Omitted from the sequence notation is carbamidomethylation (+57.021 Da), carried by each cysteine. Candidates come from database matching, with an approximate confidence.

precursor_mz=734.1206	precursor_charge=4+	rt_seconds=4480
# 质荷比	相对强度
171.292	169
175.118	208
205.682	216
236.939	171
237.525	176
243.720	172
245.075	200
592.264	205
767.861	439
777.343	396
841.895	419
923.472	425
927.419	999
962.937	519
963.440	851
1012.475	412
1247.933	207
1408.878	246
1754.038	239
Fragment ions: 175.12 y1, 592.26 y6, 777.34 y9, 767.86 y17^2+, 927.42 y20^2+, 962.94 y21^2+, 1012.48 y22^2+, 963.44 y21^2+ isotope
Candidate: EALLELAAVVAGDFGSDRTGALGGADSAGSR, 60%

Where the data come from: Organism(s): Mycolicibacterium smegmatis. Recorded for this sample: material: cells; genotype: ApeB-FLAG; treatment: anhydrotetracycline induction; dose: 10 ng/mL anhydrotetracycline; time: stationary phase (24 h); medium: Middlebrook 7H9 with 0.2% glycerol and 0.05% Tween 80; extract: anti-FLAG immunoprecipitation eluate. The enzyme used for digestion was trypsin. Acquisition: HCD on Orbitrap Fusion Lumos.